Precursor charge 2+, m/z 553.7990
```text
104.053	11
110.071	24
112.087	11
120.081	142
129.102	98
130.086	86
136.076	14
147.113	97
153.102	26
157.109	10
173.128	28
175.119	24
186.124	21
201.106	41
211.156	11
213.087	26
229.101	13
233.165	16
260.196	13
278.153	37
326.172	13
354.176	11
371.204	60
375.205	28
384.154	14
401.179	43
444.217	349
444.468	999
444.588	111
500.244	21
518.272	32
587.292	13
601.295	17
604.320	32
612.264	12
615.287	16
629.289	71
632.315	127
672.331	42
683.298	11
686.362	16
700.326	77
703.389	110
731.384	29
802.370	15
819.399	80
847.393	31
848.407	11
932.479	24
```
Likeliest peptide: REDVEAFIK
Match confidence: 99%
Runners-up: none found
Theoretical neutral mass: 1105.5768 Da; Matched intensity: 28%; Bonds covered: 6 of 8; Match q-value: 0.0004; Observed mass: 1105.583 Da; Order not fixed by the main ion series: R1-D3
Annotated peaks: imm F (120.081), y1-H2O (129.102), y1 (147.113), y1-NH3 (130.086), a7 (819.399), b6 (700.326), b5 (629.289), b3 (401.179), a6 (672.331), b7 (847.393), y8-H2O (932.479), b4 (500.244), a5 (601.295), b3-NH3 (384.154), y2 (260.196), b5-NH3 (612.264), imm R-NH3 (112.087), b6-NH3 (683.298)

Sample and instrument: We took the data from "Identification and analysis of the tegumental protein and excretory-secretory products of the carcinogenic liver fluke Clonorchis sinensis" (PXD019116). Species in the dataset: Rattus norvegicus and Clonorchis sinensis. Recorded for this sample: time: adult stage. Peptides were generated by digestion with trypsin. The peptides were measured on LTQ Orbitrap Elite.